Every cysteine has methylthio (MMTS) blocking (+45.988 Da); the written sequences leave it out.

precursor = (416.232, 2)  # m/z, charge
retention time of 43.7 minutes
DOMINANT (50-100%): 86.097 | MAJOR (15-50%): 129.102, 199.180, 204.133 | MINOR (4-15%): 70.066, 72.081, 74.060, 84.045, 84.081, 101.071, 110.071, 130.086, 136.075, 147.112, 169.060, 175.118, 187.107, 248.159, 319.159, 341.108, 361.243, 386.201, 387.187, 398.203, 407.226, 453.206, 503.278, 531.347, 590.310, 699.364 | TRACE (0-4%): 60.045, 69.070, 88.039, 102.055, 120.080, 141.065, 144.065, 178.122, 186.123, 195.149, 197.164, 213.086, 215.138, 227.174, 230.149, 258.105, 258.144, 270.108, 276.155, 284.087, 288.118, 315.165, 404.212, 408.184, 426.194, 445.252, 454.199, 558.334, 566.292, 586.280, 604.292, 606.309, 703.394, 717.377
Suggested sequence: QGDGLLTK
Confidence: firm
PTMs: none | Theoretical neutral mass: 830.4498 Da | Explained intensity: 60% | Cleavages seen: 5 of 7 | Protein match: 26S proteasome regulatory subunit RPN7 (RPN7, Q06103) | Protein's organism: Saccharomyces cerevisiae | Neutral mass: 830.449 Da | Order taken from the database: G2-D3, G4-L5
Peak identities: 147.112 is y1, 248.159 is y2, 361.243 is y3, 531.347 is y5, 703.394 is y7, 129.102 is y1-H2O, 130.086 is y1-NH3, 230.149 is y2-H2O, 169.060 is b2-NH3, 284.087 is b3-NH3, 341.108 is b4-NH3, 453.206 is b5-H2O, 566.292 is b6-H2O, 101.071 is a1, 407.226 is parent-H2O^2+, 199.180 is int LL-CO, 215.138 is int LT, 227.174 is int LL, 74.060 is imm T, 84.045 is imm Q-NH3, 84.081 is imm K-NH3, 86.097 is imm L/I, 88.039 is imm D

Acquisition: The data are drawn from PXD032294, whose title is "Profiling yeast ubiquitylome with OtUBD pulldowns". The origin of the sample is Saccharomyces cerevisiae. Sample conditions: material: whole cell lysate, affinity pulldown eluate; medium: YPD; time: mid-exponential phase. Proteins were cut into peptides with trypsin. The data come from Q Exactive.